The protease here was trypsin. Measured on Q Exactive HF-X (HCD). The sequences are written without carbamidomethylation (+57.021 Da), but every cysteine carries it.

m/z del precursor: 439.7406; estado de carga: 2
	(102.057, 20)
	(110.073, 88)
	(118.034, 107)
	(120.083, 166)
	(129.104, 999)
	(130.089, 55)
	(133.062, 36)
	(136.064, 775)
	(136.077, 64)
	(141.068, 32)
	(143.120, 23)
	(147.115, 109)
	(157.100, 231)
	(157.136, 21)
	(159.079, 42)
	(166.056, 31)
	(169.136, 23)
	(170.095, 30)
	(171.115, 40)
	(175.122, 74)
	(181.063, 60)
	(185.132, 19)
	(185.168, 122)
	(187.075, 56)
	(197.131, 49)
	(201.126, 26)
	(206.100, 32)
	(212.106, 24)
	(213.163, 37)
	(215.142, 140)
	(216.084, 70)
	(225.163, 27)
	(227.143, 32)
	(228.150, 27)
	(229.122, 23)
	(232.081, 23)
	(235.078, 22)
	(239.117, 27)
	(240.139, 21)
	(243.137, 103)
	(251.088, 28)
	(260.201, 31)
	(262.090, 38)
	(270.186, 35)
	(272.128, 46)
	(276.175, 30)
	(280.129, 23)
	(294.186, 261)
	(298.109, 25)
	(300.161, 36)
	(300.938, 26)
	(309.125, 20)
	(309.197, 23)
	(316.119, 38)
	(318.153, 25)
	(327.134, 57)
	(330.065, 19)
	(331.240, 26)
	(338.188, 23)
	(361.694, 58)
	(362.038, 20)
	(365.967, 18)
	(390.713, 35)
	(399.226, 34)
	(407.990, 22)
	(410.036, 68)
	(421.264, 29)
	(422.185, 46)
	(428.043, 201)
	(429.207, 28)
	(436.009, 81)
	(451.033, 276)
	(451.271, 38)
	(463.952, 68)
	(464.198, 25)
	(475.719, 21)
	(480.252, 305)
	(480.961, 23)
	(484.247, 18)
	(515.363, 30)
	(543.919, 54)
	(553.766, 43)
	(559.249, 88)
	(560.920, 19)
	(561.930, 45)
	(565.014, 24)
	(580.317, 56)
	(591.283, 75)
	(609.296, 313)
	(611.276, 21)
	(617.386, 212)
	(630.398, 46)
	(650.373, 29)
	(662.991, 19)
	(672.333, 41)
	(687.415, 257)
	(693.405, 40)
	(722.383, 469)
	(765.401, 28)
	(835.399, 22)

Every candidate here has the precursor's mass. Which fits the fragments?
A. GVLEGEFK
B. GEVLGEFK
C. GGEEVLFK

Best fit: A
For the b and y ions, the match counts are 9 for A, 5 for B and 2 for C.

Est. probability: 0.98
Matched peaks:
| m/z | ion |
|---|---|
| 129.10 | a2 |
| 722.38 | y6 |
| 609.30 | y5 |
| 480.25 | y4 |
| 294.19 | y2 |
| 157.10 | b2 |
| 120.08 | F immonium |
| 147.12 | y1 |
| 591.28 | y5-18 |
| 361.69 | y6^2 |
| 130.09 | y1-17 |
| 316.12 | EGE internal |
| 300.16 | LEG internal |
| 270.19 | b3 |
| 399.23 | b4 |
| 276.18 | y2-18 |
| 429.21 | LEGE internal |
| 298.11 | EGE-18 internal |
| 102.06 | E immonium |
Likely co-fragmented peptide: IVGVDYLHSCR (3+, m/z 440.23): y1 175.12, b2 213.16, y3 422.19, y4 559.25, y5 672.33, y6 835.40